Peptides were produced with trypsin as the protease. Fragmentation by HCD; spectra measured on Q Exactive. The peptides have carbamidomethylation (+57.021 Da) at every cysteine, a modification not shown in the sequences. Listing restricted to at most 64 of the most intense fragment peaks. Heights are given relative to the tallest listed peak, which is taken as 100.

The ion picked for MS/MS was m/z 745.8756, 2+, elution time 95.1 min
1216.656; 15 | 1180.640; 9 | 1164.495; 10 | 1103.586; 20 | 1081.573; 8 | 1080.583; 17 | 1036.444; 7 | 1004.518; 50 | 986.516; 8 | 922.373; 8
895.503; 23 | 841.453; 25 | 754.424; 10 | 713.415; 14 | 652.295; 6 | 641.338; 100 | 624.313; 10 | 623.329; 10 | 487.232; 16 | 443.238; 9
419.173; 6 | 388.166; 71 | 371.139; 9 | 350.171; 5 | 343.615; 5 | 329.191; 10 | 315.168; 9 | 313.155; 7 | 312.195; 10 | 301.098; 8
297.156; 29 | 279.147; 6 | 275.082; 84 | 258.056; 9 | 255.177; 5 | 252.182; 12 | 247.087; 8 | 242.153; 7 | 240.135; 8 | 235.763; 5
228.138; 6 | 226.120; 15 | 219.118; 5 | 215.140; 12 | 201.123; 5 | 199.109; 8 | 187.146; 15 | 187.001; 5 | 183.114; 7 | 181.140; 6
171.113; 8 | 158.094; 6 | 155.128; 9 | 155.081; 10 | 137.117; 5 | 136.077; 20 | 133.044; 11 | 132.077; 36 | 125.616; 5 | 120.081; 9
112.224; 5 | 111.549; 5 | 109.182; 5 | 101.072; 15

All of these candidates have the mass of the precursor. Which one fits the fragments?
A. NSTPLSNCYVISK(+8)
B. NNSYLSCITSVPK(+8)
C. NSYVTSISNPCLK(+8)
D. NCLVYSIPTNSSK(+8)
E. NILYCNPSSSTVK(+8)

Chosen: D (NCLVYSIPTNSSK(+8)). Matches among the b and y ions: 1 for A, 2 for B, 2 for C, 12 for D and 2 for E.

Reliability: very high, 99%
Matched peaks:
  155.128 y1 +K(+8)
  329.191 y3 +SS
  443.238 y4 +N
  641.338 y6 +PT
  754.424 y7 +I
  841.453 y8 +S
  1004.518 y9 +Y
  1103.586 y10 +V
  1216.656 y11 +L
  275.082 b2 +NC
  388.166 b3 +L
  487.232 b4 +V
  137.117 y1-H2O
  623.329 y6-H2O
  624.313 y6-NH3
  986.516 y9-H2O
  258.056 b2-NH3
  371.139 b3-NH3
  247.087 a2
  171.113 internal PT-CO
  183.114 internal SI-H2O
  199.109 internal PT
  201.123 internal SI
  312.195 internal IPT
  350.171 internal VYS
  133.044 imm(C(cam))
  136.077 imm(Y)